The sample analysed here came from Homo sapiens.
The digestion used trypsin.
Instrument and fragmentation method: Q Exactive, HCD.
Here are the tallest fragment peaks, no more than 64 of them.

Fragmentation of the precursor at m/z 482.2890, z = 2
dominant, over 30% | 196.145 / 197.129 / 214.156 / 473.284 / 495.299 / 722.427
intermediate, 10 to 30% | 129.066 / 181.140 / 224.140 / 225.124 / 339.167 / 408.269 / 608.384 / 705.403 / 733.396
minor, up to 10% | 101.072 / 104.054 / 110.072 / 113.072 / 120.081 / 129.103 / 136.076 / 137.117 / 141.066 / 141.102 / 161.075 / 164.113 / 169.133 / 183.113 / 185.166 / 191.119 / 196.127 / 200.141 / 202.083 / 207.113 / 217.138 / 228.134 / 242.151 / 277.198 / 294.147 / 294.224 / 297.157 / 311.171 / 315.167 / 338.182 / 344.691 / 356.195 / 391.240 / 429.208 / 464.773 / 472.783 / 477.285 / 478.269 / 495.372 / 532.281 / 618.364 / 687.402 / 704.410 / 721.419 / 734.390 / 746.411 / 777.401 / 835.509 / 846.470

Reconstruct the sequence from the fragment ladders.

The 2+ precursor at m/z 482.2890 corresponds to a neutral mass of 962.563 Da.

y fragments, read from the C-terminus, starting with one water and one proton (19.018):
y1 181.140: +162.122 = R(+6.02)
y2 294.224: +113.084 = L/I
y3 408.269: +114.045 = N
y4 495.299: +87.030 = S
y5 608.384: +113.085 = L/I
y6 722.427: +114.043 = N
y7 835.509: +113.082 = L/I
From the last y ion up to MH+: 128.06 = Q

b ions in order from the N-terminus, measured from a proton (1.007):
b2 242.151: +241.144 = a gap that fits L/I + Q (order open)
b3 356.195: +114.044 = N

The peptide matched here is QINLSNIR[+6.0201]; its mass is calculated as 962.560 Da. The steps do not tell L from I, so the letters chosen there are not shown by the ladders.

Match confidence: firm
Peak identities: 722.43 is y6+; 495.30 is y4+; 473.28 is parent-H2O++; 214.16 is a2+; 339.17 is b3-NH3+; 608.38 is y5+; 181.14 is y1+; 224.14 is b2-H2O+; 225.12 is b2-NH3+; 705.40 is y6-NH3+; 408.27 is y3+; 200.14 is IN-CO internal; 101.07 is a1+; 228.13 is IN internal; 242.15 is b2+; 835.51 is y7+; 338.18 is b3-H2O+; 294.22 is y2+; 315.17 is NLS internal; 478.27 is y4-NH3+; 391.24 is y3-NH3+; 356.20 is b3+; 164.11 is y1-NH3+; 277.20 is y2-NH3+; 202.08 is SN internal; 297.16 is NLS-H2O internal; 429.21 is NLSN internal; 704.41 is y6-H2O+; 477.29 is y4-H2O+